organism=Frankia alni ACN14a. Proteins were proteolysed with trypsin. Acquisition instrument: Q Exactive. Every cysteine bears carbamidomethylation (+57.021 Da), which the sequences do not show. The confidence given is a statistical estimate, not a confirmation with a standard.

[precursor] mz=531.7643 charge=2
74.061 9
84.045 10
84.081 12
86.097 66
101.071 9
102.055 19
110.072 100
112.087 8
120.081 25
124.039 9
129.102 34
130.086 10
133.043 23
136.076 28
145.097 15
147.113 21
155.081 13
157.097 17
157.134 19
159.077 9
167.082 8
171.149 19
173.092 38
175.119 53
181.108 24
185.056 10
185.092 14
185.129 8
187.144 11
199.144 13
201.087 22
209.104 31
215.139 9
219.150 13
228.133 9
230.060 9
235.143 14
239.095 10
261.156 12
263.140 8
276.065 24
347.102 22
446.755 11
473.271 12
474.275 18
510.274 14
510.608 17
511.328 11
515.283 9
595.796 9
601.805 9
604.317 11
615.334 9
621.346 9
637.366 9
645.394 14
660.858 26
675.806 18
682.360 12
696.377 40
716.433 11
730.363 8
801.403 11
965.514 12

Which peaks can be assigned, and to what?
* 147.113 = y1 +K
* 261.156 = y2 +N
* 645.394 = y6
* 716.433 = y7 +A
* 276.065 = b2 +CD
* 347.102 = b3 +A
* 129.102 = y1-H2O
* 130.086 = y1-NH3
* 133.043 = a1
* 74.061 = Imm-T
* 84.081 = Imm-K-NH3
* 86.097 = Imm-L/I

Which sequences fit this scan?
CDAAGITLNK 99%

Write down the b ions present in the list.
b2 and b3.

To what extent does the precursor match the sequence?
Compared with the calculated m/z (531.7660), the error amounts to -3.3 ppm.

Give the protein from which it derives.
Serine hydroxymethyltransferase (glyA, Q0RDA3), residues 340 to 349.